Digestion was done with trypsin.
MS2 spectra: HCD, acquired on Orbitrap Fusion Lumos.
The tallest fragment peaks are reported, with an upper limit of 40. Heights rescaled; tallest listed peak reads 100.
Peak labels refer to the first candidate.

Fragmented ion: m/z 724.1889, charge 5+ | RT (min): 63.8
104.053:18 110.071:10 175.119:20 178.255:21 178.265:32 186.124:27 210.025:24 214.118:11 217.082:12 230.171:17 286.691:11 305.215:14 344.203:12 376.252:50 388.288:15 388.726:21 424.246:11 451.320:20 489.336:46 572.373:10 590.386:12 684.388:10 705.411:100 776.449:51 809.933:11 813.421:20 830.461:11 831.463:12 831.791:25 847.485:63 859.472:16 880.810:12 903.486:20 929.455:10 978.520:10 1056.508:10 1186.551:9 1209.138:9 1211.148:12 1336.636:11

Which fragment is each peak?
y1+ +R (175.119) | y7+ (813.421) | y9+ +QD (1056.508) | y16+++ (831.463) | b1+ +(tmtpro)-A (376.252) | b2+ +I (489.336) | b3+ +T (590.386) | b4+ +D (705.411) | b5+ +A (776.449) | b6+ +A (847.485) | b7+ +M (978.520) | b3-H2O+ (572.373) | internal TD (217.082) | imm(M) (104.053) | imm(H) (110.071) | cleaved tag (305.215) | y16+++ isotope (831.791)

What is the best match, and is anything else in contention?
(tmtpro)-AITDAAMM(ox)AEELK(tmtpro)K(tmtpro)EQDTSAHLER (probable); (tmtpro)-AITDAAM(ox)MAEELK(tmtpro)K(tmtpro)EQDTSAHLER (outside chance)
Localization is not certain.

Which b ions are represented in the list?
b1, b2, b3, b4, b5, b6 and b7.

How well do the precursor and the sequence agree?
From the calculated m/z, 724.1884, an error of +0.6 ppm follows.